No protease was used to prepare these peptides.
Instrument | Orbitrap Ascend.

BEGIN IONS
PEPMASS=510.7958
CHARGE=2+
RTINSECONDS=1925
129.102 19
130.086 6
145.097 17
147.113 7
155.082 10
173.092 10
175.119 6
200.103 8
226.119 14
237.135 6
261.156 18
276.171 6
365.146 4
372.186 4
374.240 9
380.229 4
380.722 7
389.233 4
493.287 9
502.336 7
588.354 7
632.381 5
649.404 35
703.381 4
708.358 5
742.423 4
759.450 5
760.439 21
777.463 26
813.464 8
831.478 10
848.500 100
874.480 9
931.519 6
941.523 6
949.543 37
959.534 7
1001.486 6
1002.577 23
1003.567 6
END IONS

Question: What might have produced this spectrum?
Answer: {"ATAQFKINK": 0.99}

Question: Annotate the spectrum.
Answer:
m/z 129.102: y(1)-H2O
m/z 130.086: y(1)-NH3
m/z 145.097: a(2)
m/z 147.113: y(1)
m/z 155.082: b(2)-H2O
m/z 173.092: b(2)
m/z 200.103: int(AQ)
m/z 226.119: b(3)-H2O
m/z 261.156: y(2)
m/z 276.171: int(FK)
m/z 372.186: b(4)
m/z 374.240: y(3)
m/z 380.722: b(7)++
m/z 389.233: y(6)++
m/z 502.336: y(4)
m/z 632.381: y(5)-NH3
m/z 649.404: y(5)
m/z 742.423: b(7)-H2O
m/z 760.439: b(7)
m/z 777.463: y(6)
m/z 831.478: y(7)-NH3
m/z 848.500: y(7)
m/z 874.480: b(8)
m/z 949.543: y(8)

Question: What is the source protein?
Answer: Kinetochore protein Nuf2 (NUF2, Q9BZD4), residues 353 to 361.

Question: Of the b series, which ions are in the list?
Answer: b2, b4, b7 and b8.

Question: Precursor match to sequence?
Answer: theoretical_mz=510.7955; error=+0.7 ppm.